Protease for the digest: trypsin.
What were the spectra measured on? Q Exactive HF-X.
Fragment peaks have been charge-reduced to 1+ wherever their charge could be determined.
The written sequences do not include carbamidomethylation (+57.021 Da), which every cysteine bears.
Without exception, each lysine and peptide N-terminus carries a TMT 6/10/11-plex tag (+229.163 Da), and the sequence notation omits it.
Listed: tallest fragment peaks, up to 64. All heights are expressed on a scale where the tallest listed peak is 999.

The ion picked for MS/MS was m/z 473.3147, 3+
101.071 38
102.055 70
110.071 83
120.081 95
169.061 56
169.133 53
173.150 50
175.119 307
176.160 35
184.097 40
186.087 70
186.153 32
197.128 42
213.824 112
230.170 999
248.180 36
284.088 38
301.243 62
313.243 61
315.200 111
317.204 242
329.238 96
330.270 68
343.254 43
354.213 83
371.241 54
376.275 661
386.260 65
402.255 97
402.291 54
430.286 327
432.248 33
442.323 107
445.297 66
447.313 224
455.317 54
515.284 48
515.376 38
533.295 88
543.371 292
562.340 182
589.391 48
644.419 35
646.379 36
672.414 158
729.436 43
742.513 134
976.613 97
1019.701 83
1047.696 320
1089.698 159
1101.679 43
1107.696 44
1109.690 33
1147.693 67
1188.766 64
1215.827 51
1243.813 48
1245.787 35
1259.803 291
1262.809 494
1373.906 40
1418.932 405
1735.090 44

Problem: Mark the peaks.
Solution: y1 (175.119); y3 (371.241); y6 (976.613); y7 (1089.698); b1 (329.238); b2 (442.323); b3 (589.391); b5 (1047.696); b7 (1243.813); y3-NH3 (354.213); a1 (301.243); a5 (1019.701); a7 (1215.827); imm F (120.081); whole tag (230.170)

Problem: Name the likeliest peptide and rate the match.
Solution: VIFTKPVR (confidence 95%)

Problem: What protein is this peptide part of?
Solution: U5 small nuclear ribonucleoprotein TSSC4 (TSSC4, Q9Y5U2), residues 213 to 220.

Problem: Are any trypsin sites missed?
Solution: None present.

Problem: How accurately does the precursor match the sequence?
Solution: Computed m/z 473.3147, giving 0.0 ppm error.